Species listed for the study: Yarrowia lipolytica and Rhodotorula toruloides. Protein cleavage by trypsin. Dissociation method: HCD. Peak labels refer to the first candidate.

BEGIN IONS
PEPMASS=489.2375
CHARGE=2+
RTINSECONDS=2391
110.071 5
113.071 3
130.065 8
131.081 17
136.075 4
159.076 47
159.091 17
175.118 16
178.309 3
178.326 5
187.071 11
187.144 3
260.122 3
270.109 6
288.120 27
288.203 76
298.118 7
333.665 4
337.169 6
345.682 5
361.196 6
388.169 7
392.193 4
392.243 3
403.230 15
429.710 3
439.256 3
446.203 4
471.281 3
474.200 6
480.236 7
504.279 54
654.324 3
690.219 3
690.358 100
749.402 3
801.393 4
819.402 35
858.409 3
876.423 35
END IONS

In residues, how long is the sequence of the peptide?
Residue count: 8.

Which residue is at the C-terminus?
R, that is, arginine.

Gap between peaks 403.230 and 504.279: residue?
A difference of 101.049 is observed; it matches threonine (T), residue mass 101.048.

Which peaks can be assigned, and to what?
{"y1+ +R": 175.118, "y2+ +I": 288.203, "y3+ +D": 403.230, "y4+ +T": 504.279, "y5+ +W": 690.358, "y5++": 345.682, "y6+ +E": 819.402, "y7+ +G": 876.423, "b2+ +TG": 159.076, "b3+ +E": 288.120, "b4+ +W": 474.200, "y5-NH3++": 337.169, "y6-H2O+": 801.393, "y7-H2O+": 858.409, "y7-H2O++": 429.710, "b3-H2O+": 270.109, "a2+": 131.081, "a3+": 260.122, "a4+": 446.203, "parent-H2O++": 480.236, "int. GE": 187.071, "imm. W": 159.091}

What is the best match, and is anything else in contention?
TGEWTDIR - 0.99

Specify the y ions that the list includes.
y1, y2, y3, y4, y5, y6 and y7.

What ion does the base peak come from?
At m/z 690.358 the ion is y5+, which denotes the last 5 residues (WTDIR), charge 1+.